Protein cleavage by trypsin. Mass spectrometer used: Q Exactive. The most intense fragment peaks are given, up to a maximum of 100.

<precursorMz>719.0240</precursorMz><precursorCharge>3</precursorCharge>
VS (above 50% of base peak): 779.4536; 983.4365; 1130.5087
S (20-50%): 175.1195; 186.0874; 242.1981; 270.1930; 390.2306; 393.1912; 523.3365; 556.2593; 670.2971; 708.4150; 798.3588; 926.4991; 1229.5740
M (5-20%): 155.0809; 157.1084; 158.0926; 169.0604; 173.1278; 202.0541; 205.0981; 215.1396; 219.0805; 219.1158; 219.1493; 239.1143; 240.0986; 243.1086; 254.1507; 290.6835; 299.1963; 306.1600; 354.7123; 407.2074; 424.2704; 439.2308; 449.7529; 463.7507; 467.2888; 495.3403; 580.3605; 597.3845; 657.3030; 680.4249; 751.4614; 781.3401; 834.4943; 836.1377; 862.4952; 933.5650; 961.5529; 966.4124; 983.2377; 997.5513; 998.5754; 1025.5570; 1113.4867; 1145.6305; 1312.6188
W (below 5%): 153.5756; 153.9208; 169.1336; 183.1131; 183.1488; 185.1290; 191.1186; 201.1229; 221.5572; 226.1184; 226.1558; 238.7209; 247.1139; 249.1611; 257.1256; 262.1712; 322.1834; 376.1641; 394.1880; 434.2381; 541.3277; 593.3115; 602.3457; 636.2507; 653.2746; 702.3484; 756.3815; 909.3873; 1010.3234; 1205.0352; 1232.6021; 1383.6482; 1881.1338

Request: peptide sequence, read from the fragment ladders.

The precursor at m/z 719.0240, charge 3+, has a neutral mass of 2154.050 Da.

The y ladder begins at 19.018 (water plus a proton) and is read from the C-terminus:
y1 175.1195: +156.1017 = R
y2 306.1600: +131.0405 = M
y3 393.1912: +87.0312 = S
y4 556.2593: +163.0681 = Y
y5 670.2971: +114.0378 = N
y6 798.3588: +128.0617 = Q
y8 983.4365: +185.0777 = a mass that would fit A + N, or G + Q
y9 1130.5087: +147.0722 = F
y10 1229.5740: +99.0653 = V
Beyond the last y ion, up to the whole peptide (MH+): 925.48 = an unresolved gap

The b series goes from the N-terminus, and its starting value is a proton (1.007):
b2 270.1930: +269.1857 = a mass that would fit L/I + R
b4 424.2704: +154.0774 = a mass that would fit G + P
b5 523.3365: +99.0661 = V
b6 580.3605: +57.0240 = G
b7 708.4150: +128.0545 = Q
b8 779.4536: +71.0386 = A
b9 926.4991: +147.0455 = M(+15.99)
b10 1025.5570: +99.0579 = V

So far the sequence reads {269.1857}{154.0774}VGQAM[Oxidation]VF{185.0777}QNYSMR, with masses in place of the unread parts.

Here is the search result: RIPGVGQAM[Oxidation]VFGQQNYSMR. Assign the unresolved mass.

269.1857 Da is RI, whose residues add up to 269.185.
154.0774 Da is PG, whose residues add up to 154.074.
185.0777 Da is GQ, whose residues add up to 185.080.
Calculated mass 2154.046 Da; observed 2154.050 Da.

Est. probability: 0.99
Fragment annotation: y8 983.4365 | y9 1130.5087 | b8 779.4536 | b2 270.1930 | b5 523.3365 | y1 175.1195 | b9 926.4991 | b7 708.4150 | b8^2 390.2306 | y5 670.2971 | y3 393.1912 | a2 242.1981 | y10 1229.5740 | y6 798.3588 | y4 556.2593 | internal GQ 186.0874 | b7^2 354.7123 | b10 1025.5570 | b9-64 862.4952 | a8 751.4614 | b6 580.3605 | a5 495.3403 | internal M[Oxidation]V-28 219.1158 | b9^2 463.7507 | y8-17 966.4124 | y1-18 157.1084 | y6-17 781.3401 | b4 424.2704 | a7 680.4249 | internal AM[Oxidation] 219.0805 | y2 306.1600 | y9-17 1113.4867 | internal PG 155.0809 | y11-64 1312.6188 | internal PGVGQ 439.2308 | b6^2 290.6835 | internal PGV 254.1507 | internal QN 243.1086 | internal FG 205.0981 | y1-17 158.0926 | internal QQ 257.1256 | y3-17 376.1641 | y12-64 1383.6482 | b5^2 262.1712 | y5-17 653.2746 | y7-17 909.3873 | internal M[Oxidation]V 247.1139